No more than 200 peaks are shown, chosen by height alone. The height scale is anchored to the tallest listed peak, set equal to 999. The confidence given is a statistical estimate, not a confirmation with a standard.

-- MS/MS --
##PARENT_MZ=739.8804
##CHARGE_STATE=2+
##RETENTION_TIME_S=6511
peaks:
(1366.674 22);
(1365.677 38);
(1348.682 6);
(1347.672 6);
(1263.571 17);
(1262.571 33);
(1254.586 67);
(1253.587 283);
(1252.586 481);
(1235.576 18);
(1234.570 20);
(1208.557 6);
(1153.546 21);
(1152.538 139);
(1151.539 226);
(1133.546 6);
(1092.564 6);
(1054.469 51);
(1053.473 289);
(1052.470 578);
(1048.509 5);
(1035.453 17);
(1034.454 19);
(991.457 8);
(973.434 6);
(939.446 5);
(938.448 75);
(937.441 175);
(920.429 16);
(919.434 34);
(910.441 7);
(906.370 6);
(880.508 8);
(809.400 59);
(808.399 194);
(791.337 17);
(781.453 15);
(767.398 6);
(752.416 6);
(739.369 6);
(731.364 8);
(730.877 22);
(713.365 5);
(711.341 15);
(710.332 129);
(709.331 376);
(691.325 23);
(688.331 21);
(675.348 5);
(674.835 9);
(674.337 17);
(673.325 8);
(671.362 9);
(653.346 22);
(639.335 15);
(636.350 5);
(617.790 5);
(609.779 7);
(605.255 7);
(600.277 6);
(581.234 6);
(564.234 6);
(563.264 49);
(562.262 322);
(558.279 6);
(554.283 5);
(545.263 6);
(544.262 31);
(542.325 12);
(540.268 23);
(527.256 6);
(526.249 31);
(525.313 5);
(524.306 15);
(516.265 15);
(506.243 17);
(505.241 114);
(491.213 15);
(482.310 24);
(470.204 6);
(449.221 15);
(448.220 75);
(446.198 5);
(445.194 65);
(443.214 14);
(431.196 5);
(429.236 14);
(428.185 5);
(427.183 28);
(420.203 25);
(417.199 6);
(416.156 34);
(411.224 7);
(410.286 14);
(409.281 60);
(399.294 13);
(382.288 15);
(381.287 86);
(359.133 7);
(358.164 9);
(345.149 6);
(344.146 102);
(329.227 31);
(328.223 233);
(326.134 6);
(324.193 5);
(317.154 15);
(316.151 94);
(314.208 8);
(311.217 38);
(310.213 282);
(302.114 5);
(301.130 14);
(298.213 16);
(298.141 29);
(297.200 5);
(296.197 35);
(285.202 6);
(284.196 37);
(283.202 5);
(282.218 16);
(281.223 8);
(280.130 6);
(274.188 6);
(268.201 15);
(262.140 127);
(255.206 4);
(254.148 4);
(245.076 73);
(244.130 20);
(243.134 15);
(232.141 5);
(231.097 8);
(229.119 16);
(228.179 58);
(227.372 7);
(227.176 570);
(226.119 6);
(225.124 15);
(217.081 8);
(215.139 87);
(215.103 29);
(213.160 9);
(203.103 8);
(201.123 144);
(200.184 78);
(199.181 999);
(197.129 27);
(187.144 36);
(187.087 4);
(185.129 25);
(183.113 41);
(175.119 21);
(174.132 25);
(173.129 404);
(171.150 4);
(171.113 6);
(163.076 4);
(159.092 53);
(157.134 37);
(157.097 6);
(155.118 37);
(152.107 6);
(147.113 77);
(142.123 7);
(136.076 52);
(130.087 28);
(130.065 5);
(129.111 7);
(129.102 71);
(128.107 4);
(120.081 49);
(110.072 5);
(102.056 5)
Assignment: LLTVDEVFGGWDK [secure]
Mods: none
Elemental formula: C69H103N15O21
Intensity explained: 89%
Cleavages seen: 12 of 12
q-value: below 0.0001
Residues whose order the peaks leave open: none
Fragment matches: a2 = 199.181 | y9 = 1052.470 | b2 = 227.176 | y11 = 1252.586 | int. TV-CO = 173.129 | y6 = 709.331 | y5 = 562.262 | y9 iso1 = 1053.473 | y11 iso1 = 1253.587 | b3-H2O = 310.213 | b3 = 328.223 | y10 = 1151.539 | y7 = 808.399 | y8 = 937.441 | int. TV = 201.123 | y10 iso1 = 1152.538 | y6 iso1 = 710.332 | y2 = 262.140 | y4 = 505.241 | int. VDE = 344.146 | int. TVD = 316.151 | int. LT = 215.139 | a2 iso1 = 200.184 | y1 = 147.113 | y3 = 448.220 | y8 iso1 = 938.448 | int. DE = 245.076 | y1-H2O = 129.102 | y11 iso2 = 1254.586 | int. TVDE = 445.194 | b4-H2O = 409.281 | y7 iso1 = 809.400 | b2 iso1 = 228.179 | imm W = 159.092 | y9 iso2 = 1054.469 | imm F = 120.081 | y5 iso1 = 563.264 | int. TV-H2O = 183.113 | b3-H2O iso1 = 311.217 | y12 = 1365.677 | int. LT-CO = 187.144 | int. LTV-H2O = 296.197 | y8-H2O = 919.434 | int. GGWD = 416.156 | b3 iso1 = 329.227 | int. VD = 215.103 | int. TVD-H2O = 298.141 | y1-NH3 = 130.087 | int. LT-H2O = 197.129 | int. TV-CO iso1 = 174.132 | y6-H2O = 691.325 | y12 iso1 = 1366.674 | prec-H2O++ = 730.877 | b6-H2O = 653.346 | y10 iso2 = 1153.546 | y2-H2O = 244.130 | y11-H2O = 1234.570 | y9-H2O = 1034.454 | y11-H2O iso1 = 1235.576 | y4 iso1 = 506.243 | y12-H2O++ = 674.337 | y9-H2O iso1 = 1035.453 | y8-H2O iso1 = 920.429 | int. EV = 229.119 | b5-H2O = 524.306 | y3 iso1 = 449.221 | int. DEVF = 491.213 | y6 iso2 = 711.341 | int. TVD iso1 = 317.154 | int. LTVD = 429.236 | int. VDEV = 443.214 | b4-H2O iso1 = 410.286 | int. GGW = 301.130 | b6 = 671.362 | y12-H2O++ iso1 = 674.835 | int. DE-CO = 217.081 | prec-NH3++ = 731.364 | int. LTV = 314.208 | int. GWD = 359.133 | int. VDE iso1 = 345.149 | b7-H2O = 752.416 | int. VDE-H2O = 326.134 | int. TVDE iso1 = 446.198 | y8 iso2 = 939.446 | y11-H2O++ = 617.790 | int. WD = 302.114 | b5-H2O iso1 = 525.313 | y3-NH3 = 431.196 | int. LTV-H2O iso1 = 297.200 | imm E = 102.056

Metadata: Biological source: Paracoccus denitrificans PD1222. The sample: strain: PD1222; material: cells; time: mid-exponential phase; extract: SDS lysate, tryptic peptides (SP3). The proteins underwent trypsin digestion. Note that the instrument was Q Exactive.